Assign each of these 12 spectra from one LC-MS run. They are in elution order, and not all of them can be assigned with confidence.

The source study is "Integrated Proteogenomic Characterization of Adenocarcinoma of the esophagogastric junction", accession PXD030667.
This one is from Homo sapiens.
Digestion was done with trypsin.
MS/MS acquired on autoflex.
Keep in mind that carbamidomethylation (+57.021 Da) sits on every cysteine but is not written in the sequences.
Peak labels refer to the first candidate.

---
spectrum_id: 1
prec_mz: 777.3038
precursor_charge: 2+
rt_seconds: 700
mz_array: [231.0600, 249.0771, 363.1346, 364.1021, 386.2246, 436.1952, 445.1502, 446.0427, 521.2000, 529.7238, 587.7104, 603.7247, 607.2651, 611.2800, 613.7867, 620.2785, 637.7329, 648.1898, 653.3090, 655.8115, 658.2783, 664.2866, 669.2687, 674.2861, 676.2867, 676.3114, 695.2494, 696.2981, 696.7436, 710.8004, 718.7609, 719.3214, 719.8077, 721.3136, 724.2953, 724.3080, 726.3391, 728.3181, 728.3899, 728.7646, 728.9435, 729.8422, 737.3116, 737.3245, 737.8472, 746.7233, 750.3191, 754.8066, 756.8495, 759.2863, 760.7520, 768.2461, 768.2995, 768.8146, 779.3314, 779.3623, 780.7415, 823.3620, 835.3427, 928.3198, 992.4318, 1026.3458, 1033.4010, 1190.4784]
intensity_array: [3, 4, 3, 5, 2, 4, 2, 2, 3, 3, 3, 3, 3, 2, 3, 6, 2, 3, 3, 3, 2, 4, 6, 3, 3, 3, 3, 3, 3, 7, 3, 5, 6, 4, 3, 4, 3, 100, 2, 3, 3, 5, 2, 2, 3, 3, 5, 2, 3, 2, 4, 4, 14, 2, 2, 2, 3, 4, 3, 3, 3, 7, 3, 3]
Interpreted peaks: {"436.1952": "y4+", "1190.4784": "y10+", "669.2687": "y11++ +F", "823.3620": "b7+", "620.2785": "y11-H3PO4++", "637.7329": "b11-H2O++", "695.2494": "b12-H2O++", "728.3181": "prec-H3PO4++", "768.2995": "prec-H2O++"}
Suggested sequence: SEFTSRDS[Phospho]QSSDK
Assignment confidence: 0.60
Alternatives: SEFTSRDSQS[Phospho]SDK, 0.10; SEFTSRDSQSS[Phospho]DK, 0.10; none of these, 0.20
Same sequence; the site is what is uncertain.
Protein: Vacuolar protein sorting-associated protein 11 homolog (VPS11, Q9H270)

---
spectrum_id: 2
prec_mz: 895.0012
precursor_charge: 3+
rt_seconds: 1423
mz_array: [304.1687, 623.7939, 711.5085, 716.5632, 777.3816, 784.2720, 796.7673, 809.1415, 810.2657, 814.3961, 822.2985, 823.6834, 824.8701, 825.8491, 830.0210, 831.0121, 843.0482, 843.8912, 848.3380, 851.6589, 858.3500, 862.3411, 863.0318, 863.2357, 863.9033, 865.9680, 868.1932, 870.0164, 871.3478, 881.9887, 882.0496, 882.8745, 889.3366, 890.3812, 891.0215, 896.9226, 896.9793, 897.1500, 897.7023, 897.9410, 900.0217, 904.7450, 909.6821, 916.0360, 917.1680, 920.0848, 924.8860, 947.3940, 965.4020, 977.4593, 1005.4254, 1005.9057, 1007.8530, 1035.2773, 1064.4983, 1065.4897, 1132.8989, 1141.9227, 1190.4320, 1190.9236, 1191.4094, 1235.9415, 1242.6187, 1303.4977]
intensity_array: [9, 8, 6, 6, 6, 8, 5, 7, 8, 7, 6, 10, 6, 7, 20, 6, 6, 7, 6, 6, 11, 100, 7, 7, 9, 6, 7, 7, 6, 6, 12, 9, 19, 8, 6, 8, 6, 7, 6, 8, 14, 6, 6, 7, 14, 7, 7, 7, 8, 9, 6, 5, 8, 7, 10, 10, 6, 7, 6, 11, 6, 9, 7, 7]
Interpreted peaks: {"304.1687": "y2+ +ER", "977.4593": "y8+", "1064.4983": "y9+ +S", "824.8701": "y14++", "1035.2773": "b8+", "810.2657": "b13++", "1132.8989": "b19++", "1190.4320": "b20++ +D", "862.3411": "prec-H3PO4+++", "889.3366": "prec-NH3+++", "1190.9236": "b20++ M+1"}
Suggested sequence: RGS[Phospho]QS[Phospho]DEDSCSLHSQTLSEDER
Assignment confidence: 0.55
Alternatives: none of these, 0.45

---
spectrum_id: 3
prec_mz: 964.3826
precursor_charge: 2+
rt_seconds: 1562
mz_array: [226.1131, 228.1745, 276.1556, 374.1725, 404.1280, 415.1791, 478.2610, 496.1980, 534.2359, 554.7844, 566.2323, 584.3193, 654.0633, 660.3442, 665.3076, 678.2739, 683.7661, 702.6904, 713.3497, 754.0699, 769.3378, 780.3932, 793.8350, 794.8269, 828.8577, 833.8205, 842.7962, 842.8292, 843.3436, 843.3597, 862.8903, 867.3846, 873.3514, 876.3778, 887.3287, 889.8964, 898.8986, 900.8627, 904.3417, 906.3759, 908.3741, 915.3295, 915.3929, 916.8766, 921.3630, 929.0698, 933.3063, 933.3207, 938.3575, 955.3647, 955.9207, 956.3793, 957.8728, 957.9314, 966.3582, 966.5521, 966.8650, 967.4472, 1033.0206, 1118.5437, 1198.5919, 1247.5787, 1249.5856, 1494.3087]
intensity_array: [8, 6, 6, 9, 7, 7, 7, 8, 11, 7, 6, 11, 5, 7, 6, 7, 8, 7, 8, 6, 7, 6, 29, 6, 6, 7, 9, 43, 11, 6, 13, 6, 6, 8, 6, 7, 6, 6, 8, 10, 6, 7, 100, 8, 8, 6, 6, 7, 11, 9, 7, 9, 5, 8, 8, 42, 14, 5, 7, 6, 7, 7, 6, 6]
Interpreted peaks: {"276.1556": "y2+ +EK", "534.2359": "y4+ +EE", "842.8292": "y14++", "904.3417": "y8-H3PO4+", "793.8350": "y14-H3PO4++", "833.8205": "y14-H2O++", "915.3929": "prec-H3PO4++", "955.3647": "prec-H2O++"}
Suggested sequence: DKPEIEDVGS[Phospho]DEEEEK
Assignment confidence: 0.90
Calculated mass: 1926.7619 Da
Cleavages seen: 3 of 15
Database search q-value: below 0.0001

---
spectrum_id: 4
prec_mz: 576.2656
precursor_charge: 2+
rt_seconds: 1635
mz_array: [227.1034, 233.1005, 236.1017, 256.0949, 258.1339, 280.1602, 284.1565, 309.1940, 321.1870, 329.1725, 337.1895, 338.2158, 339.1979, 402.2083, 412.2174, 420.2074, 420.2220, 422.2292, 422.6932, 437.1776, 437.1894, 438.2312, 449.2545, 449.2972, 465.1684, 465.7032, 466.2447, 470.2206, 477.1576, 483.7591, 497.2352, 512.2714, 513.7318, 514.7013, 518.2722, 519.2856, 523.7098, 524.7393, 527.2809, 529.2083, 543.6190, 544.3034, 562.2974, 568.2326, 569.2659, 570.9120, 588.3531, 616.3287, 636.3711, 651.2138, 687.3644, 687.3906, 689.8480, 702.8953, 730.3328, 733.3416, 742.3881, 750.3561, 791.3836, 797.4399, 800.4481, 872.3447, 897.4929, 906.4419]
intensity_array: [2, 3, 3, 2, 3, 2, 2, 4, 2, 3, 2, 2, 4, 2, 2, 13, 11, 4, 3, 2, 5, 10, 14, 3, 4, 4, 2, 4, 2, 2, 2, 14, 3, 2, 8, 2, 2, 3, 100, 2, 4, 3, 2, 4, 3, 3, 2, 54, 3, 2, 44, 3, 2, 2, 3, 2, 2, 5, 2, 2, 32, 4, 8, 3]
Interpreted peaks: {"420.2074": "y4+", "616.3287": "y6+ +PV", "687.3644": "y7+ +A", "800.4481": "y8+ +L", "897.4929": "y9+ +P", "449.2545": "y9++", "465.1684": "b4+", "438.2312": "b5-H3PO4+", "437.1776": "a4+", "527.2809": "prec-H3PO4++", "470.2206": "int. PVSGE"}
Suggested sequence: SS[Phospho]PLAPVSGEK
Assignment confidence: 0.80
Alternatives: S[Phospho]SPLAPVSGEK, 0.20
Same sequence; the site is what is uncertain.
Protein: Lipase maturation factor 2 (LMF2, Q9BU23)

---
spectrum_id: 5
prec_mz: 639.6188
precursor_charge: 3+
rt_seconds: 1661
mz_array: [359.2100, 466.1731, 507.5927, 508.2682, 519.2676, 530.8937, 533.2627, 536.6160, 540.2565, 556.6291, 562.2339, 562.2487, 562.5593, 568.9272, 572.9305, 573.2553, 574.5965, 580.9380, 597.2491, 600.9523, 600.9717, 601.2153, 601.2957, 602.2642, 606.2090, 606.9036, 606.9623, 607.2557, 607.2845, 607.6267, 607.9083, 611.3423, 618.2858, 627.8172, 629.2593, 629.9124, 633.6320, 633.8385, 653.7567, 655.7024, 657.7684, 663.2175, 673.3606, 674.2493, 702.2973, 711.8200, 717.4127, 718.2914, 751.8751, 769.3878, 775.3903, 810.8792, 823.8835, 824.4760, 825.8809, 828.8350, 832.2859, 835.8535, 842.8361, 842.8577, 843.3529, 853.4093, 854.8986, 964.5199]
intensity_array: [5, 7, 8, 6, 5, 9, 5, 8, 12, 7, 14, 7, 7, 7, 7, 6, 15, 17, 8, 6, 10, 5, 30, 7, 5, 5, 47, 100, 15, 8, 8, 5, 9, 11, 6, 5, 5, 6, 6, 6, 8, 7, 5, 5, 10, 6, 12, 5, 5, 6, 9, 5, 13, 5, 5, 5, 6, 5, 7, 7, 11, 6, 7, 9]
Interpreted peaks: {"717.4127": "y6+", "359.2100": "y6++", "627.8172": "y11++", "775.3903": "y13++ +KS[Phospho]", "663.2175": "b5+", "853.4093": "y15-H3PO4++", "606.9623": "prec-H3PO4+++", "618.2858": "prec-CH4SO+++", "633.6320": "prec-H2O+++"}
Suggested sequence: ISS[Phospho]KS[Phospho]PGHM[Oxidation]VILDQTK
Assignment confidence: 0.40
Alternatives: IS[Phospho]SKS[Phospho]PGHM[Oxidation]VILDQTK, 0.40; IS[Phospho]S[Phospho]KSPGHM[Oxidation]VILDQTK, 0.10
Same sequence; the site is what is uncertain.
Protein: SAFB-like transcription modulator (SLTM, Q9NWH9)

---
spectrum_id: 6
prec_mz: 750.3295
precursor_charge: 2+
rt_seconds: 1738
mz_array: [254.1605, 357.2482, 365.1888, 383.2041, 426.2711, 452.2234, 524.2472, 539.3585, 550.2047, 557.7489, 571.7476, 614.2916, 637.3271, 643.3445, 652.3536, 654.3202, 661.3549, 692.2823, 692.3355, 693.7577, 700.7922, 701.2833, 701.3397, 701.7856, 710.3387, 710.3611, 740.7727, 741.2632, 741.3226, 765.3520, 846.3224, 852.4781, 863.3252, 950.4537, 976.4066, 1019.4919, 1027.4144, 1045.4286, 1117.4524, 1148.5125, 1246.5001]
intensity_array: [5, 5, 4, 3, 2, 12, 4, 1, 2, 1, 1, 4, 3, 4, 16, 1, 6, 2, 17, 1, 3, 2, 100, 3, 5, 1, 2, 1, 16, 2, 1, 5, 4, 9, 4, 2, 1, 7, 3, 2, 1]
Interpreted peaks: {"357.2482": "y3+ +PIK", "524.2472": "y4+ +S[Phospho]", "637.3271": "y5+ +I", "950.4537": "y8+ +PSE", "1117.4524": "y9+ +S[Phospho]", "1246.5001": "y10+ +E", "254.1605": "b2+ +RP", "383.2041": "b3+ +E", "550.2047": "b4+ +S[Phospho]", "863.3252": "b7+ +PSE", "976.4066": "b8+ +I", "426.2711": "y4-H3PO4+", "539.3585": "y5-H3PO4+", "852.4781": "y8-H3PO4+", "1019.4919": "y9-H3PO4+", "1148.5125": "y10-H3PO4+", "365.1888": "b3-H2O+", "452.2234": "b4-H3PO4+", "765.3520": "b7-H3PO4+", "1045.4286": "b9-H3PO4+", "571.7476": "b10-H3PO4++", "701.3397": "prec-H3PO4++", "741.3226": "prec-H2O++"}
Suggested sequence: RPES[Phospho]PSEIS[Phospho]PIK
Assignment confidence: 0.99
Calculated mass: 1498.6470 Da
Cleavages seen: 6 of 11
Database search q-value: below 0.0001
Protein: Wings apart-like protein homolog (WAPL, Q7Z5K2)

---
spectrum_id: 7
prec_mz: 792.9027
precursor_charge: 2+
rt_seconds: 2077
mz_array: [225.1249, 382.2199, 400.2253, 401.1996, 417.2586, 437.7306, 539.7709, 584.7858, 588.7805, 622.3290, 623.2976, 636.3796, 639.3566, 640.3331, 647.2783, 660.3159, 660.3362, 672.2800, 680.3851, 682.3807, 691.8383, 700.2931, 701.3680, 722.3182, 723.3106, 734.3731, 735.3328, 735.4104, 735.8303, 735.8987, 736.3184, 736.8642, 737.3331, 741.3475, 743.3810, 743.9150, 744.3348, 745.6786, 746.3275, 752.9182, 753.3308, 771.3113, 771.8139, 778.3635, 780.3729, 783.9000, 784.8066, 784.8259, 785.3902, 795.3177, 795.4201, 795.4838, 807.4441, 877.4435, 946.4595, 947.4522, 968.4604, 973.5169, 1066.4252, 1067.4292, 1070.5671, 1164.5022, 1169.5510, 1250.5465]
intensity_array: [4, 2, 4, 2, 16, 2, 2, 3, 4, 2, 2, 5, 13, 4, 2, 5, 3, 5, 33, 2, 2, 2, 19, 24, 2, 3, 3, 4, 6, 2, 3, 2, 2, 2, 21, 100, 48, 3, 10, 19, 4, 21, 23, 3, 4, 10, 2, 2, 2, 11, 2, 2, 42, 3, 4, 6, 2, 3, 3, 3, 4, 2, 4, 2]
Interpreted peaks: {"400.2253": "y4+", "639.3566": "y7+ +PAA", "807.4441": "y9+ +PA", "584.7858": "y12++ +PPS[Phospho]", "417.2586": "b3+ +LFR", "778.3635": "b6+ +PPS[Phospho]", "946.4595": "b8+ +PA", "382.2199": "y4-H2O+", "622.3290": "y7-NH3+", "973.5169": "y11-H3PO4+", "1070.5671": "y12-H3PO4+", "680.3851": "b6-H3PO4+", "743.9150": "prec-H3PO4++", "783.9000": "prec-H2O++"}
Suggested sequence: LFRPPS[Phospho]PAPAAPGAR
Assignment confidence: 0.90
Calculated mass: 1583.7974 Da
Cleavages seen: 4 of 14
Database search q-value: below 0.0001
Protein: Threonylcarbamoyl-AMP synthase (YRDC, Q86U90)

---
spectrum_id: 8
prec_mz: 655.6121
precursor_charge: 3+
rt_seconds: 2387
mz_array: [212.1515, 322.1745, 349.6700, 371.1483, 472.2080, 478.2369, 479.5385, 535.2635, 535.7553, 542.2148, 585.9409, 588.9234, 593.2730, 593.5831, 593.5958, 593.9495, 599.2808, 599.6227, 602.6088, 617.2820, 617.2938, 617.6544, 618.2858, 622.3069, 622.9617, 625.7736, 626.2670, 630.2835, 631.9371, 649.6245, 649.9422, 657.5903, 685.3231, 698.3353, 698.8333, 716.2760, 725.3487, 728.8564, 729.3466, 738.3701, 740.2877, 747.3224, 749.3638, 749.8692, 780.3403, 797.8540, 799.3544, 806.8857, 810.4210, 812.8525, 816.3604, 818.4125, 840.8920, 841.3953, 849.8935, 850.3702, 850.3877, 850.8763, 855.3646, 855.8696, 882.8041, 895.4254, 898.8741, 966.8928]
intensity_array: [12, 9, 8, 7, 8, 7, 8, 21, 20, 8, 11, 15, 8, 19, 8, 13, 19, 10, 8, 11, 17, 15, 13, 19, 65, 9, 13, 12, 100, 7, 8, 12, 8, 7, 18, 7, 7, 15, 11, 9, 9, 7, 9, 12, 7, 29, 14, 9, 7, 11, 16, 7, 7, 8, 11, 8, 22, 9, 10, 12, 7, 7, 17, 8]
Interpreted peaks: {"535.2635": "y8++", "747.3224": "y12++", "797.8540": "y13++ +T", "855.3646": "y14++ +D", "898.8741": "y15++ +S", "472.2080": "b5+", "729.3466": "b8+ +GSL", "698.3353": "y12-H3PO4++", "849.8935": "y15-H3PO4++", "895.4254": "b10-H3PO4+", "622.9617": "prec-H3PO4+++", "649.6245": "prec-H2O+++", "649.9422": "prec-NH3+++", "850.3877": "y15-H3PO4++ M+1", "855.8696": "y14++ M+1"}
Suggested sequence: APSDTGSLS[Phospho]PPWDQDRR
Assignment confidence: 0.80
Alternatives: APSDTGS[Phospho]LSPPWDQDRR, 0.10
Same sequence; the site is what is uncertain.
Protein: Melanoma inhibitory activity protein 2 (MIA2, Q96PC5)

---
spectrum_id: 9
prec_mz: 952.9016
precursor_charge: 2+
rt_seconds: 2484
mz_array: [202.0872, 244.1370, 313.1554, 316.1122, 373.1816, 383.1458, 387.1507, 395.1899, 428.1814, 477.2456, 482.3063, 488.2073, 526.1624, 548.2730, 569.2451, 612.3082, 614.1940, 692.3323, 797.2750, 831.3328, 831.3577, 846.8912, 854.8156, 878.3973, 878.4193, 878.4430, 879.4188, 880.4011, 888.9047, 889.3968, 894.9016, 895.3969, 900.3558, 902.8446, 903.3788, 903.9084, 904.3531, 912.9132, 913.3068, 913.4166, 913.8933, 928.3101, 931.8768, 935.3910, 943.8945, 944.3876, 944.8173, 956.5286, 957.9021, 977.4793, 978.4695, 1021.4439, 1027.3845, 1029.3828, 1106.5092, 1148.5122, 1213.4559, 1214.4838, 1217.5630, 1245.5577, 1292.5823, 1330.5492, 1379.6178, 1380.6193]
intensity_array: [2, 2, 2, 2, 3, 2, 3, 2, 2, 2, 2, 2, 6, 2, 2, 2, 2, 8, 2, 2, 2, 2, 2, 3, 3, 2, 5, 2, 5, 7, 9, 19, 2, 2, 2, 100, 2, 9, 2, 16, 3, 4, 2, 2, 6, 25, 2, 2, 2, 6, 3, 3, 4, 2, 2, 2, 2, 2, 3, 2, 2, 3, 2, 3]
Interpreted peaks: {"477.2456": "y4+", "548.2730": "y5+ +A", "692.3323": "y7+ +GS", "878.4193": "y8+ +W", "977.4793": "y9+ +V", "1106.5092": "y10+ +E", "1292.5823": "y11+ +W", "1379.6178": "y12+ +S", "831.3328": "y14++ +S[Phospho]D", "244.1370": "b2+ +RS", "526.1624": "b4+ +S[Phospho]D", "928.3101": "b7+ +SWE", "1027.3845": "b8+ +V", "1213.4559": "b9+ +W", "373.1816": "y3-NH3+", "313.1554": "b3-H3PO4+", "428.1814": "b4-H3PO4+", "1330.5492": "b12-H3PO4+", "383.1458": "a3+", "903.9084": "prec-H3PO4++", "943.8945": "prec-H2O++", "944.3876": "prec-NH3++", "1380.6193": "y12+ M+1"}
Suggested sequence: RSS[Phospho]DSWEVWGSASTNR
Assignment confidence: 0.85
Alternatives: RS[Phospho]SDSWEVWGSASTNR, 0.15
Same sequence; the site is what is uncertain.
Calculated mass: 1903.7850 Da
Cleavages seen: 9 of 15
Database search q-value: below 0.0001
Protein: ADP-ribosylation factor GTPase-activating protein 1 (ARFGAP1, Q8N6T3)

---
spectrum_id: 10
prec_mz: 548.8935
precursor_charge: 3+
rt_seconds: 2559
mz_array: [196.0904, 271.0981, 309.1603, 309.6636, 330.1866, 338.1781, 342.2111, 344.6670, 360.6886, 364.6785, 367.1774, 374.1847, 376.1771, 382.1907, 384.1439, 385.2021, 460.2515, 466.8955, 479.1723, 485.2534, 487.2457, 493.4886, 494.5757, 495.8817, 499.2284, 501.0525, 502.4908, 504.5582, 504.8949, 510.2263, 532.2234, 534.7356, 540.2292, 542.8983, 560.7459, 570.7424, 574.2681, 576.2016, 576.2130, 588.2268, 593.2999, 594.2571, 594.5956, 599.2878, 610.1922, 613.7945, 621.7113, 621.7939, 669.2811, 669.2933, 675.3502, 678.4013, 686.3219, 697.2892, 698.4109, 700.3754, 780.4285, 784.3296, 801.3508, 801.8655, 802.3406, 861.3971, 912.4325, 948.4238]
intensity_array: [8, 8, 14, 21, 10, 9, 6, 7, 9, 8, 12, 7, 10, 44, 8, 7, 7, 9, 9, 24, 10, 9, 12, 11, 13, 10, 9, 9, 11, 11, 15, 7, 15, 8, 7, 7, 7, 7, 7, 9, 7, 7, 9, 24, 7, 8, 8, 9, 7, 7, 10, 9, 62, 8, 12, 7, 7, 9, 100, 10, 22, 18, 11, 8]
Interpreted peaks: {"338.1781": "y2+ +YR", "485.2534": "y3+ +F", "599.2878": "y4+ +N", "686.3219": "y5+ +S", "801.3508": "y6+ +D", "382.1907": "b3+ +MHL", "669.2933": "y5-NH3+", "784.3296": "y6-NH3+", "534.7356": "y9-H3PO4++", "861.3971": "b8-H3PO4+", "948.4238": "b9-H3PO4+", "542.8983": "prec-H2O+++"}
Suggested sequence: MHLPS[Phospho]PTDSNFYR
Assignment confidence: 0.95
Calculated mass: 1643.6803 Da
Cleavages seen: 6 of 12
Protein: Epidermal growth factor receptor (EGFR, P00533)

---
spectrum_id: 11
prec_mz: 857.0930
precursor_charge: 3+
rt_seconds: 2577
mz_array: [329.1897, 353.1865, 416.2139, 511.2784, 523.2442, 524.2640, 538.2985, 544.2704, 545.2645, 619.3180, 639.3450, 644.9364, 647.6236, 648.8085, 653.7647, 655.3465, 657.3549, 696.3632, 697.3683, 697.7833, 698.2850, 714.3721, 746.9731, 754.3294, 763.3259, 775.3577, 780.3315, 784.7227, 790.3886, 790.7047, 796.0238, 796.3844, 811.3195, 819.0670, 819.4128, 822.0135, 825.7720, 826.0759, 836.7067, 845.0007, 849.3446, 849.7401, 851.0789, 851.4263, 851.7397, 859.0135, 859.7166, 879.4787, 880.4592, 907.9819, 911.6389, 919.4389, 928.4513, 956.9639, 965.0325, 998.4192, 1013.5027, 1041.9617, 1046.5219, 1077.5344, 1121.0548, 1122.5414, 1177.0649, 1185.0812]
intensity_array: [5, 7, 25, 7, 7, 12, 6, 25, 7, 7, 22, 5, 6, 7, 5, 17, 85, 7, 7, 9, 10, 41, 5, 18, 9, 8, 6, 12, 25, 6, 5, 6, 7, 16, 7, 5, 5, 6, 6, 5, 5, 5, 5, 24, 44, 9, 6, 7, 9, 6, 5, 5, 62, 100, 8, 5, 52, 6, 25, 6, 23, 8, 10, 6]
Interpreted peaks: {"655.3465": "y6+", "545.2645": "y10++", "928.4513": "y17++", "956.9639": "y18++ +G", "1013.5027": "y19++ +I", "1077.5344": "y20++ +Q", "1121.0548": "y21++ +S", "1185.0812": "y22++ +Q", "790.3886": "y22+++", "416.2139": "b4+", "544.2704": "b5+ +Q", "657.3549": "b6+ +I", "714.3721": "b7+ +G", "329.1897": "y3-H2O+", "879.4787": "y17-H3PO4++", "919.4389": "y17-H2O++", "907.9819": "y18-H3PO4++", "639.3450": "b6-H2O+", "696.3632": "b7-H2O+", "1046.5219": "b20-NH3++", "851.0789": "prec-H2O+++", "851.4263": "prec-NH3+++"}
Suggested sequence: TVQSQIGPPLTDSRPLGS[Phospho]PPNATR
Assignment confidence: 0.85
Alternatives: none of these, 0.15
Calculated mass: 2568.2697 Da
Cleavages seen: 8 of 23
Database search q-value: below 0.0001
Protein: PHD finger protein 12 (PHF12, Q96QT6)

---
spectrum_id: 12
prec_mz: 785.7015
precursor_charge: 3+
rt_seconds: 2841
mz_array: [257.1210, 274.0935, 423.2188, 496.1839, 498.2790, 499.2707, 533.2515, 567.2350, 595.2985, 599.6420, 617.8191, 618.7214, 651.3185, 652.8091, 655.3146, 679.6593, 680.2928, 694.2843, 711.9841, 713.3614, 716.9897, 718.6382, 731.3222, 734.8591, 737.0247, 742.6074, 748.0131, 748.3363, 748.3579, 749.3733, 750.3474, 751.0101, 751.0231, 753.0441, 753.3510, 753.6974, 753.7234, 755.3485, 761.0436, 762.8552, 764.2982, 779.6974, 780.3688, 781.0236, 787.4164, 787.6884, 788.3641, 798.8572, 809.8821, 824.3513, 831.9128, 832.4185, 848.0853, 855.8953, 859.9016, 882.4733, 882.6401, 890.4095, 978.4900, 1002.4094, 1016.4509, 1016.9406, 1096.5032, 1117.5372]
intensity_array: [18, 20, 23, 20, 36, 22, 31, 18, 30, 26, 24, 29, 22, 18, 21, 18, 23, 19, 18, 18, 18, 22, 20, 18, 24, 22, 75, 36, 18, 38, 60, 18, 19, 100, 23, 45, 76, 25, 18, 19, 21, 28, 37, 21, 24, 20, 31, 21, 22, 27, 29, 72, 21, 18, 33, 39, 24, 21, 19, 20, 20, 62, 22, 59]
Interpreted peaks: {"533.2515": "y4+", "882.4733": "y7+ +HVI", "498.2790": "y8++ +I", "734.8591": "y12++", "831.9128": "y14++ +PP", "1016.4509": "y17++ +SDS[Phospho]", "748.0131": "y19+++ +PI", "1002.4094": "b9+", "617.8191": "y10-H2O++", "595.2985": "b6-H3PO4+", "1096.5032": "b19-NH3++", "753.0441": "prec-H3PO4+++", "779.6974": "prec-H2O+++"}
Suggested sequence: LPISDS[Phospho]PPDTQEIHVIEQEK
Assignment confidence: 0.75
Alternatives: LPIS[Phospho]DSPPDTQEIHVIEQEK, 0.15
Same sequence; the site is what is uncertain.
Protein: Protein ELYS (AHCTF1, Q8WYP5)